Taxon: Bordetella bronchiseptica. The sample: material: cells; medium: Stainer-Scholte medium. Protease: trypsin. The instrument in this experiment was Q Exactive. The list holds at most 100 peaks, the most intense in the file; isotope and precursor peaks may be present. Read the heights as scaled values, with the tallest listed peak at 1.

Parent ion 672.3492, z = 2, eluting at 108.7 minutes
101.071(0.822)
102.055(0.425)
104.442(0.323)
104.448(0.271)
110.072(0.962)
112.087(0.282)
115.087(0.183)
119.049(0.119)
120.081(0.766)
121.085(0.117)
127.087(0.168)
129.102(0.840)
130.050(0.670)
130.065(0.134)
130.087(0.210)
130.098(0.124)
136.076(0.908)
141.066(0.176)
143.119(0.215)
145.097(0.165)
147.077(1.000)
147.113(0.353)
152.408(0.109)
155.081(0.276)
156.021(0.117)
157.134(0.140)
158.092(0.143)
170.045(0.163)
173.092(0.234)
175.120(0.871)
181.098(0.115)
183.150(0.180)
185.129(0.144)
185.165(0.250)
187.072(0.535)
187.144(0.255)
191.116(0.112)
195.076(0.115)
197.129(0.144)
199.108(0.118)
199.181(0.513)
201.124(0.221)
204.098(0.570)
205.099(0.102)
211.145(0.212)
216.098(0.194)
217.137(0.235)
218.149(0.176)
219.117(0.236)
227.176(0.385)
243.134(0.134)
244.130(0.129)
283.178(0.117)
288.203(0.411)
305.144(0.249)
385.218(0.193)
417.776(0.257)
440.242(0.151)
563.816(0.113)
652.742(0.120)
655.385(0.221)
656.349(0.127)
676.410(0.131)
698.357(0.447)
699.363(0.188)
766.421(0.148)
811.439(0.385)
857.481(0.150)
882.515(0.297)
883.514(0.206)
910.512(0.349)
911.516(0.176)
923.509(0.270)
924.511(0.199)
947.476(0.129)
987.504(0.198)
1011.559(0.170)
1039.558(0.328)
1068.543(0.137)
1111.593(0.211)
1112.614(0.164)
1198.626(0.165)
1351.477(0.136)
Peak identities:
Imm-Q 101.071
Imm-E 102.055
Imm-R-17 112.087
y1-17 130.050
y1 147.077
y2-17 187.072
y2 204.098
y2+i 205.099
y3 305.144
b3 385.218
b6 698.357
b6+i 699.363
b7 811.439
a8 882.515
a8+i 883.514
b8 910.512
b8+i 911.516
a9 1011.559
b9 1039.558
Interpretation: RLDANQLVETGQ (prob. 99%)
Modified residues: none | Formula: C55H94N18O21 | Calculated monoisotopic mass: 1342.6841 Da | Mass error: -0.2 ppm | Share of listed intensity explained: 32% | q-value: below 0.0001 | Observed mass: 1342.684 Da | Residues whose order the peaks leave open: R1-D3, A4-Q6